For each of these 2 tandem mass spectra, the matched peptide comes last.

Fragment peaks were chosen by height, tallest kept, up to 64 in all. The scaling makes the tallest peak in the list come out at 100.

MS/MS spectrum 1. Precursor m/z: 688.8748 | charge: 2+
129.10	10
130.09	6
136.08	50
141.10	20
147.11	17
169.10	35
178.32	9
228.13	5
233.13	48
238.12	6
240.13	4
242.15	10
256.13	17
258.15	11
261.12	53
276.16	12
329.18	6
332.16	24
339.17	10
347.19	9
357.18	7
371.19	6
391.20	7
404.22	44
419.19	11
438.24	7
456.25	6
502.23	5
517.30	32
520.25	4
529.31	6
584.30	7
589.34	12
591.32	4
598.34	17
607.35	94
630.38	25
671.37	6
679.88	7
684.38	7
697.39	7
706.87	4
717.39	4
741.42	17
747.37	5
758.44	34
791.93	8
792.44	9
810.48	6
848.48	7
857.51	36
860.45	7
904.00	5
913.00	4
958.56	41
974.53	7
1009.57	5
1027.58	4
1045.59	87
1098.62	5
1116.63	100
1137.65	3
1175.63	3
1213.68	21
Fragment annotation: 1116.63: y(11) | 607.35: y(12)(2+) | 1045.59: y(10) | 261.12: b(2) | 136.08: imm(Y) | 233.13: a(2) | 404.22: y(4) | 958.56: y(9) | 857.51: y(8) | 169.10: int(PA) | 758.44: y(7) | 517.30: y(5) | 630.38: y(6) | 332.16: b(3) | 1213.68: y(12) | 141.10: int(PA-28) | 598.34: y(12)-18(2+) | 147.11: y(1) | 741.42: y(7)-17 | 256.13: int(PAS) | 276.16: y(2) | 419.19: b(4) | 258.15: y(2)-18 | 242.15: int(QI) | 129.10: y(1)-18 | 347.19: y(3) | 584.30: int(PASTVQ) | 679.88: precursor-18(2+) | 860.45: b(8) | 357.18: int(PAST) | 391.20: a(4) | 456.25: int(PASTV) | 130.09: y(1)-17 | 238.12: int(PAS-18) | 329.18: y(3)-18 | 371.19: int(LGAE) | 747.37: b(7) | 502.23: b(5)-18 | 228.13: int(VQ) | 1098.62: y(11)-18 | 1027.58: y(10)-18 | 520.25: b(5)
Possible identities:
- YPASTVQILGAEK	confident
Cleavages seen: 12 of 12
Organism: Homo sapiens
Order taken from the database: none

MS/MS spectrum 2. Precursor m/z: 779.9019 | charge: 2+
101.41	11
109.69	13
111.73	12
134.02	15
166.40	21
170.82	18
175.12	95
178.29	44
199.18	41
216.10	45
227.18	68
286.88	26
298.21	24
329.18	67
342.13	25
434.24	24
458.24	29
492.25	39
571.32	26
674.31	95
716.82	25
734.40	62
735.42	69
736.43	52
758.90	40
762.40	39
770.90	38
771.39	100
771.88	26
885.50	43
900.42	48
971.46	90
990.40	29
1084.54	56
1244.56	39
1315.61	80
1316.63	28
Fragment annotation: 771.39: precursor-17(2+) | 175.12: y(1) | 674.31: y(6) | 971.46: y(9)-17 | 1315.61: y(12)-17 | 227.18: b(2) | 1084.54: y(10)-17 | 900.42: y(8)-17 | 885.50: b(8) | 199.18: a(2) | 1244.56: y(11)-17 | 770.90: precursor-18(2+) | 458.24: b(4) | 298.21: b(3)
Possible identities:
- LLAC[Carbamidomethyl]IASRPGQC[Carbamidomethyl]GR	probable
Cleavages seen: 5 of 13
Organism: Homo sapiens
Order taken from the database: I5-R8, P9-G13

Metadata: The biological material was derived from Homo sapiens. Digestion protease: trypsin. Acquisition instrument: Orbitrap Fusion Lumos.